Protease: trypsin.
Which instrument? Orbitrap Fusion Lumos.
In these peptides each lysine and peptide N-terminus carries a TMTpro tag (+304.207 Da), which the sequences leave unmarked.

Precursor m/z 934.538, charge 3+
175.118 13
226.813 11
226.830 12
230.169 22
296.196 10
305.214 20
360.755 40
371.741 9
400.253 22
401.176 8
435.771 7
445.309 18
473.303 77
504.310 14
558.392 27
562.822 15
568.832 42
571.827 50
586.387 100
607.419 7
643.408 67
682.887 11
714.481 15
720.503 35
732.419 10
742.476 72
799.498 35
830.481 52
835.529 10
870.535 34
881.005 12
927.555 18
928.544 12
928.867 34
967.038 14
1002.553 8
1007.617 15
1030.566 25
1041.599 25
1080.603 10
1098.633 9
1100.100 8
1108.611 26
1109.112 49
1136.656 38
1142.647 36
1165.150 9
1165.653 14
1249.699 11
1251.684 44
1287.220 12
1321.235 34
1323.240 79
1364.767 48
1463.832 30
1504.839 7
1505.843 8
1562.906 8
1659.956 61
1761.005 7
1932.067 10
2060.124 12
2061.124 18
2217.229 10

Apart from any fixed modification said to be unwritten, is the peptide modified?
None.

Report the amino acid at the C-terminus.
R (arginine).

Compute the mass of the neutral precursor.
(m/z − 1.00728) × 3 = 2800.592 Da.

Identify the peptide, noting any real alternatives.
PAIGVGAGNTPVVIDETADIKR
Certainty: 99%

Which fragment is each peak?
- y1, 175.118
- int PVV, 296.196
- cleaved tag, 305.214
- y3^2, 360.755
- a2, 445.309
- b2, 473.303
- y6^2, 504.310
- a3, 558.392
- y7^2, 568.832
- b3, 586.387
- y2, 607.419
- b4, 643.408
- y9^2, 682.887
- a5, 714.481
- y3, 720.503
- y10^2, 732.419
- b5, 742.476
- b6, 799.498
- y12^2, 830.481
- y4, 835.529
- b7, 870.535
- y13^2, 881.005
- b8, 927.555
- precursor-NH3^3, 928.867
- y6, 1007.617
- y17^2, 1030.566
- b9, 1041.599
- y19-NH3^2, 1100.100
- y19^2, 1108.611
- y19^2 M+1, 1109.112
- y7, 1136.656
- b10, 1142.647
- y20^2, 1165.150
- y20^2 M+1, 1165.653
- y8, 1251.684
- y9, 1364.767
- y10, 1463.832
- y11, 1562.906
- y12, 1659.956
- y13, 1761.005
- y15, 1932.067
- y17, 2060.124
- y17 M+1, 2061.124

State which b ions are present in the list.
b2, b3, b4, b5, b6, b7, b8, b9 and b10.

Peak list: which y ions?
y1, y2, y3, y4, y6, y7, y8, y9, y10, y11, y12, y13, y15, y17, y19 and y20.

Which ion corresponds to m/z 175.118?
The signal at m/z 175.118 corresponds to y1, namely the last residue (R), charge 1+.